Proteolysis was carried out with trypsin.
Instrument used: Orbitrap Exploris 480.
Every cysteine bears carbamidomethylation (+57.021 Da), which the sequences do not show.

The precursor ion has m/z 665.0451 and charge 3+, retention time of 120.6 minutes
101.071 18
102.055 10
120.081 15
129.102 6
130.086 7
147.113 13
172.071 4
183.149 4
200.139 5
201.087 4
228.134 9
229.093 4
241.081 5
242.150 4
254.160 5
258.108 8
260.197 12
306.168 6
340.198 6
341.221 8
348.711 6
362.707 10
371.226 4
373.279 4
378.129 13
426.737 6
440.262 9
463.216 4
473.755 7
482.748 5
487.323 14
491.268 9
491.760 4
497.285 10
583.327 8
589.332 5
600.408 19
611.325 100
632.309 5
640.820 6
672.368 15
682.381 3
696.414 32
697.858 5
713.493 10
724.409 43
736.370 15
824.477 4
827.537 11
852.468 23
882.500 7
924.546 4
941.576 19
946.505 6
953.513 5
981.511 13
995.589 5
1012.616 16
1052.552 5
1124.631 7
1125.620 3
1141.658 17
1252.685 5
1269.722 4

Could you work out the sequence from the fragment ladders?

The precursor appears at m/z 665.0451 with charge 3+; its neutral mass is 1992.113 Da.

Reading from the C-terminal end, the y series starts at water plus a proton (19.018):
y1 147.113: +128.095 = K
y2 260.197: +113.084 = L/I
y3 373.279: +113.082 = L/I
y4 487.323: +114.044 = N
y5 600.408: +113.085 = L/I
y6 713.493: +113.085 = L/I
y7 827.537: +114.044 = N
y8 941.576: +114.039 = N
y9 1012.616: +71.040 = A
y10 1141.658: +129.042 = E
y11 1269.722: +128.064 = Q
From the final y ion to the whole peptide (MH+): 723.40 = unidentified residues

b series, read from the N-terminus, starting from a proton (1.007):
b2 254.160: +253.153 = perhaps P + R (order unknown)
b4 440.262: +186.102 = perhaps S + V (order unknown)
b5 497.285: +57.023 = G
b6 611.325: +114.040 = N
b7 724.409: +113.084 = L/I
b8 852.468: +128.059 = Q
b9 981.511: +129.043 = E
b10 1052.552: +71.041 = A

Reading, N- to C-terminus: {253.153}{186.102}GNLQEANNLLNLLK (unresolved stretches are given as masses). Leu and Ile weigh the same, so both are written L.

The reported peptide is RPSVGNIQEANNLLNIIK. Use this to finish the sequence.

Gap 253.153 -> RP (253.154)
Gap 186.102 -> SV (186.100)
Calculated mass 1992.112 Da; observed 1992.113 Da.

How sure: confident
What each peak is: 101.071 is immonium Q; 102.055 is immonium E; 129.102 is y1-H2O; 130.086 is y1-NH3; 147.113 is y1; 172.071 is internal GN; 200.139 is internal NI-CO; 201.087 is internal EA; 228.134 is internal NI; 229.093 is internal NN; 242.150 is internal IQ; 254.160 is b2; 258.108 is internal QE; 260.197 is y2; 306.168 is b6++; 341.221 is internal NLL; 362.707 is b7++; 373.279 is y3; 426.737 is b8++; 440.262 is b4; 482.748 is b9-NH3++; 487.323 is y4; 497.285 is b5; 583.327 is a6; 600.408 is y5; 611.325 is b6; 632.309 is b12-NH3++; 640.820 is b12++; 696.414 is a7; 713.493 is y6; 724.409 is b7; 824.477 is a8; 827.537 is y7; 852.468 is b8; 924.546 is y8-NH3; 941.576 is y8; 953.513 is a9; 981.511 is b9; 995.589 is y9-NH3; 1012.616 is y9; 1052.552 is b10; 1124.631 is y10-NH3; 1141.658 is y10; 1252.685 is y11-NH3; 1269.722 is y11